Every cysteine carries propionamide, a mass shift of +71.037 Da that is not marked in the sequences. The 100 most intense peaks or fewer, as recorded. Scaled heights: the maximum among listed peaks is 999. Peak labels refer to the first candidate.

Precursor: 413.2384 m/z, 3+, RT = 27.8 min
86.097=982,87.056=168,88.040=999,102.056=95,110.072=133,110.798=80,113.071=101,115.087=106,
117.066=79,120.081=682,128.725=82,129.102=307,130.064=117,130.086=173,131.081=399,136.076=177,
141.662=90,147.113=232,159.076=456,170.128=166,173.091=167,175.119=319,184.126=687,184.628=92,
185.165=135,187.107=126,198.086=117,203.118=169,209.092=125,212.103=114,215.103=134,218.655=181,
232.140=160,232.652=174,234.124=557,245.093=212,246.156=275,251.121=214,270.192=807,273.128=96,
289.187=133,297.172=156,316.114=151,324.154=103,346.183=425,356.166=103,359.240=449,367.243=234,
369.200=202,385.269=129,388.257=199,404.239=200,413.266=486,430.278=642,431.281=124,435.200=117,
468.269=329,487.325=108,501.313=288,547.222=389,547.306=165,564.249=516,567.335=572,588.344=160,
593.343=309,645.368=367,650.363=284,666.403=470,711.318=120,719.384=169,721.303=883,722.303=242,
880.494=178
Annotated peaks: 175.119 y1 +R | 246.156 y2 +A | 359.240 y3 +L | 430.278 y4 +A | 501.313 y5 +A | 588.344 y6 +S | 645.368 y7 +G | 270.192 b2 +RI | 367.243 b3 +P | 184.126 b3^2 | 232.652 b4^2 +P | 593.343 b5 +E | 297.172 b5^2 | 650.363 b6 +G | 369.200 b7^2 +S | 719.384 b7-H2O | 324.154 internal-PPE | 86.097 imm(L/I) | 102.056 imm(E) | 184.628 b3^2 isotope | 431.281 y4 isotope
Candidates, best first:
#1 RIPPEGSAALAR (prob. 99%)
Modified residues: none
Calculated monoisotopic mass: 1236.6939 Da
Precursor error: -0.4 ppm
Intensity explained: 35%
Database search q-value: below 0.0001
Species: Bos taurus
Residues the ladder does not order: R1-I2
Further peaks fit a co-eluting peptide: ASAEDVVVVHGR [z=3] - 159.076 b2 | 232.140 y2 | 468.269 y4 | 567.335 y5 | 666.403 y6 | 880.494 y8

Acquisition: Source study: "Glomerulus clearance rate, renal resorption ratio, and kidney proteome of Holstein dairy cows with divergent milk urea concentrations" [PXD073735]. The sample derives from Bos taurus. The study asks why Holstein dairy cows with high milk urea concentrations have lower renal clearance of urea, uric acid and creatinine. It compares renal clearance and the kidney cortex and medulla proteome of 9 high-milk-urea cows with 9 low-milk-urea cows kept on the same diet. The sample: strain: German Holstein; material: kidney cortex and medulla; medium: total mixed ration, 15% crude protein. Protein digestion was performed with trypsin. Instrument = Q Exactive HF.